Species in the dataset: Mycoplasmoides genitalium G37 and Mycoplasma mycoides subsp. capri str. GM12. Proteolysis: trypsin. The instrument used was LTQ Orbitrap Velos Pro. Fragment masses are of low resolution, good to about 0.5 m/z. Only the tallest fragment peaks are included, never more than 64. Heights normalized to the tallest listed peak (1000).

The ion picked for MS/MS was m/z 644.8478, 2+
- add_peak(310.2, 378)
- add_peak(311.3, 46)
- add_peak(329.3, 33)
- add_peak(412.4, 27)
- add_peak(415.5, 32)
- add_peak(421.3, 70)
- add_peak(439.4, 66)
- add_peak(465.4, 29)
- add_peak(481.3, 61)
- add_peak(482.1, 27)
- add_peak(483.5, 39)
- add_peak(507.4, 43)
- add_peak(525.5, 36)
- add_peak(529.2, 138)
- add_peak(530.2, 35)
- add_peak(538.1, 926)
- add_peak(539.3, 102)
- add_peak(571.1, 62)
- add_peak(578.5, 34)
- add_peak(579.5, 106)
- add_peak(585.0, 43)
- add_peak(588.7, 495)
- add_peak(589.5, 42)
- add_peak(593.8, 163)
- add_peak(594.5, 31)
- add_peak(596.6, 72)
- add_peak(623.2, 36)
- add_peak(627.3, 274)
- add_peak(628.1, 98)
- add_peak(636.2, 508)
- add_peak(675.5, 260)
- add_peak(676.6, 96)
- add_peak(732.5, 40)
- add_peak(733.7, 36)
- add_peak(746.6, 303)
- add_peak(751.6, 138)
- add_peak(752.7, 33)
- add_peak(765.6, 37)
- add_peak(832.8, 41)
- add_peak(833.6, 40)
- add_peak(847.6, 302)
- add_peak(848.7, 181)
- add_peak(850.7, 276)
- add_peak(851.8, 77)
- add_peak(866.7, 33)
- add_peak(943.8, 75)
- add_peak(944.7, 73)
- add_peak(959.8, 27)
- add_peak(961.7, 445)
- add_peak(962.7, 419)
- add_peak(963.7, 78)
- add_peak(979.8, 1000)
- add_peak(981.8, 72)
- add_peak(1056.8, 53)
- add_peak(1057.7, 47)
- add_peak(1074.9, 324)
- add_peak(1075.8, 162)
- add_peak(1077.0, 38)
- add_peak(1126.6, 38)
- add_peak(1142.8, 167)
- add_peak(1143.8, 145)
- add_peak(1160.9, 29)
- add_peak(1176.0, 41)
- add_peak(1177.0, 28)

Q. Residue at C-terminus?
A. Lysine, K.

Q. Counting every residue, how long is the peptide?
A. Residues: 11.

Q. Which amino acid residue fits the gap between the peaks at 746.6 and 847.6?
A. A residue mass of 101.0, that of threonine (T), matches the observed gap of 101.0.

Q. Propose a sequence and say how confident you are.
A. ITINTAHVEYK
Confidence: 99%

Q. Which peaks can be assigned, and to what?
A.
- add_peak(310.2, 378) y2
- add_peak(311.3, 46) unassigned
- add_peak(329.3, 33) unassigned
- add_peak(412.4, 27) unassigned
- add_peak(415.5, 32) unassigned
- add_peak(421.3, 70) y3-H2O
- add_peak(439.4, 66) y3
- add_peak(465.4, 29) unassigned
- add_peak(481.3, 61) unassigned
- add_peak(482.1, 27) unassigned
- add_peak(483.5, 39) unassigned
- add_peak(507.4, 43) unassigned
- add_peak(525.5, 36) b5-H2O
- add_peak(529.2, 138) y9-H2O^2
- add_peak(530.2, 35) unassigned
- add_peak(538.1, 926) y9^2
- add_peak(539.3, 102) unassigned
- add_peak(571.1, 62) unassigned
- add_peak(578.5, 34) unassigned
- add_peak(579.5, 106) y10-H2O^2
- add_peak(585.0, 43) unassigned
- add_peak(588.7, 495) y10^2
- add_peak(589.5, 42) unassigned
- add_peak(593.8, 163) unassigned
- add_peak(594.5, 31) unassigned
- add_peak(596.6, 72) b6-H2O
- add_peak(623.2, 36) unassigned
- add_peak(627.3, 274) unassigned
- add_peak(628.1, 98) unassigned
- add_peak(636.2, 508) parent-H2O^2
- add_peak(675.5, 260) y5
- add_peak(676.6, 96) y5 iso1
- add_peak(732.5, 40) unassigned
- add_peak(733.7, 36) unassigned
- add_peak(746.6, 303) y6
- add_peak(751.6, 138) b7
- add_peak(752.7, 33) b7 iso1
- add_peak(765.6, 37) unassigned
- add_peak(832.8, 41) unassigned
- add_peak(833.6, 40) unassigned
- add_peak(847.6, 302) y7
- add_peak(848.7, 181) y7 iso1
- add_peak(850.7, 276) b8
- add_peak(851.8, 77) b8 iso1
- add_peak(866.7, 33) unassigned
- add_peak(943.8, 75) y8-H2O
- add_peak(944.7, 73) unassigned
- add_peak(959.8, 27) unassigned
- add_peak(961.7, 445) y8
- add_peak(962.7, 419) unassigned
- add_peak(963.7, 78) unassigned
- add_peak(979.8, 1000) b9
- add_peak(981.8, 72) unassigned
- add_peak(1056.8, 53) y9-H2O
- add_peak(1057.7, 47) unassigned
- add_peak(1074.9, 324) y9
- add_peak(1075.8, 162) y9 iso1
- add_peak(1077.0, 38) unassigned
- add_peak(1126.6, 38) unassigned
- add_peak(1142.8, 167) b10
- add_peak(1143.8, 145) b10 iso1
- add_peak(1160.9, 29) unassigned
- add_peak(1176.0, 41) unassigned
- add_peak(1177.0, 28) unassigned

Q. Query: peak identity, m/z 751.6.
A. m/z 751.6 corresponds to b7, i.e. the first 7 residues (ITINTAH), charge 1+.

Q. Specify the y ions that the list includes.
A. y2, y3, y5, y6, y7, y8, y9 and y10.